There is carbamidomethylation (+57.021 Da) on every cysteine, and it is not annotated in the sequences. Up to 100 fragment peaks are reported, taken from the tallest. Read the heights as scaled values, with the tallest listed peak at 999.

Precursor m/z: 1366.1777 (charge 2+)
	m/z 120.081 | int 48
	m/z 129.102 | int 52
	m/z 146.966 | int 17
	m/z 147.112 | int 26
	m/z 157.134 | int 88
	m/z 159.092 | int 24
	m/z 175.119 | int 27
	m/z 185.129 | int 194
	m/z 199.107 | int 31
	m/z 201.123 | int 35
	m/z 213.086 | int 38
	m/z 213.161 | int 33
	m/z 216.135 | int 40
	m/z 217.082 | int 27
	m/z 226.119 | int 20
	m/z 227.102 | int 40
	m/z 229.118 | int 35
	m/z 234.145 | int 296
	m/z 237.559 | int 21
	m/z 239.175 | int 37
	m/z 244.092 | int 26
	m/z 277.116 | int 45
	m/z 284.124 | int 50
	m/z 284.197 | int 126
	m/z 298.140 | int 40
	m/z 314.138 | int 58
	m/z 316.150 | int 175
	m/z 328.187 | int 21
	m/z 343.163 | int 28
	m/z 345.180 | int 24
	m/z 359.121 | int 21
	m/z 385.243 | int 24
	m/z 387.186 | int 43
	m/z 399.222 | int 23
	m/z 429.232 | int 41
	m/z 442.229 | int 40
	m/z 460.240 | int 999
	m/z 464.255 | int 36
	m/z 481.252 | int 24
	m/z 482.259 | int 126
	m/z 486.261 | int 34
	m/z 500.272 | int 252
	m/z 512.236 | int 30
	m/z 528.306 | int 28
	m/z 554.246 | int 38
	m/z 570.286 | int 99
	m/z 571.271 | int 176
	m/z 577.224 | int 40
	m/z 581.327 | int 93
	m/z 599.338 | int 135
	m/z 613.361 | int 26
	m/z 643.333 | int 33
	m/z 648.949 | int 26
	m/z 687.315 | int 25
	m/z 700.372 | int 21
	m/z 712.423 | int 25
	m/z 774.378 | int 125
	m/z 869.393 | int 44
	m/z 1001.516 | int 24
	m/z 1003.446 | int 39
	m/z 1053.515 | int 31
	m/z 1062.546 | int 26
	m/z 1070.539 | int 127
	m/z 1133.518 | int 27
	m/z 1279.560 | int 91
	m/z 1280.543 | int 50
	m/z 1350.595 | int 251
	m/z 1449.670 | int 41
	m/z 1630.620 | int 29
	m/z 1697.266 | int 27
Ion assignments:
ion	m/z
y4	460.240
y2	234.145
b5	500.272
y11	1350.595
b2	185.129
y5-17	571.271
internal VTD	316.150
b6	599.338
b10	1070.539
b3	284.197
b5-18	482.259
y6	774.378
y5-18	570.286
b6-18	581.327
y10	1279.560
a2	157.134
y1-18	129.102
Imm-F	120.081
internal FE	277.116
y12	1449.670
internal IVTD	429.232
internal VTD-18	298.140
y2-18	216.135
y4-18	442.229
internal PE	227.102
y8	1003.446
internal VT	201.123
internal LD	229.118
internal IV	213.161
internal PE-28	199.107
b10-17	1053.515
internal LDN	343.163
internal TD	217.082
internal NE	244.092
y1	147.112
b7	712.423
Imm-W	159.092
b4	385.243
y3-18	345.180
internal DNE	359.121
internal DVL	328.187
internal QP	226.119
Top candidate: AIVTDVLDNEVLVAFENDWQPESK (confidence 0.99)
Mods: none | Mass error: +0.7 ppm | Bonds covered: 15 of 23 | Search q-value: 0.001 | Measured neutral mass: 2730.341 Da

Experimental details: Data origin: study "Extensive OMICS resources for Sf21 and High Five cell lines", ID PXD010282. Species listed for the study: Spodoptera frugiperda and Trichoplusia ni. The sample: strain: Sf21; material: cells; extract: tryptic peptides, high pH reversed-phase prefractionated; method: MaxQuant Andromeda peak list, HCD FTMS. Proteins were proteolysed with trypsin. Processing: isotope clusters collapsed and converted to charge 1; other peaks left as measured.